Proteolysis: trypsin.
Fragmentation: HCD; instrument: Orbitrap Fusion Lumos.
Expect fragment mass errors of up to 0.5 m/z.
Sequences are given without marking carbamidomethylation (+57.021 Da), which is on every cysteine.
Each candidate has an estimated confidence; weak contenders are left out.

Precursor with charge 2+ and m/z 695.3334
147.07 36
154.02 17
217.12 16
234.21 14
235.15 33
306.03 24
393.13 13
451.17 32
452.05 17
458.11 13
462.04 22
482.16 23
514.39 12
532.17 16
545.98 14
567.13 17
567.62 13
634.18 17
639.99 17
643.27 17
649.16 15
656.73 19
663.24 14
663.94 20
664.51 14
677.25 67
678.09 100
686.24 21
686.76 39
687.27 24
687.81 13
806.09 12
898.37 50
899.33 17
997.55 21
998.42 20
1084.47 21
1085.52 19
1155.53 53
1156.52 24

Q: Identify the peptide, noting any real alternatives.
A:
1. SM(ox)ASVSSEIYATK, 99%

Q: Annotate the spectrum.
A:
147.07: y1
217.12: b2-H2O
235.15: b2
306.03: b3
393.13: b4
482.16: y4
686.24: prec-H2O^2
898.37: y8
899.33: y8 iso1
997.55: y9
1084.47: y10
1155.53: y11
1156.52: y11 iso1

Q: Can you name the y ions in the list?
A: y1, y4, y8, y9, y10 and y11.

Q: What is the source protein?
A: Inactive serine/threonine-protein kinase TEX14 (Tex14, Q7M6U3), residues 902 to 914.

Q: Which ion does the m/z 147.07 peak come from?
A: m/z 147.07, ion y1, the last residue (K), charge 1+.